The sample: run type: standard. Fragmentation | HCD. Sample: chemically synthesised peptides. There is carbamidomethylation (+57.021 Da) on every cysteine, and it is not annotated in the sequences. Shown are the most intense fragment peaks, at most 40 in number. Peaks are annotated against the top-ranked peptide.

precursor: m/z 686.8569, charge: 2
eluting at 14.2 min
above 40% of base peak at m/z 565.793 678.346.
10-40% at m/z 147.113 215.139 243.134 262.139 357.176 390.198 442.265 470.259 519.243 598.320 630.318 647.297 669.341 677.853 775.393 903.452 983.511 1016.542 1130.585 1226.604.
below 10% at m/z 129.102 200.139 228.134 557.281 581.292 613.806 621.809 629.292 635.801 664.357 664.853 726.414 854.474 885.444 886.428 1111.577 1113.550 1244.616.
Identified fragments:
565.793  y9(2+)
678.346  prec-17(2+)
357.176  b3
903.452  y7
775.393  y6
630.318  y10(2+)
647.297  y5
1226.604  b10
677.853  prec-18(2+)
1130.585  y9
243.134  b2
147.113  y1
442.265  a4
470.259  b4
262.139  y2
598.320  b5
390.198  y3
519.243  y4
983.511  b8
1016.542  y8
215.139  a2
886.428  y7-17
1111.577  b9
854.474  b7
200.139  int. NI-28
726.414  b6
557.281  y9-17(2+)
613.806  b10(2+)
885.444  y7-18
629.292  y5-18
1113.550  y9-17
581.292  b5-17
228.134  int. NI
621.809  y10-17(2+)
129.102  y1-18
Hits:
1. LENIQKQEQDK (prob. 99%)
Mods: none
Chemical formula: C57H97N17O22
Calculated mass: 1371.6994 Da
Backbone bonds with an ion: 10 of 10
Neutral mass: 1371.699 Da
Residues the ladder does not order: none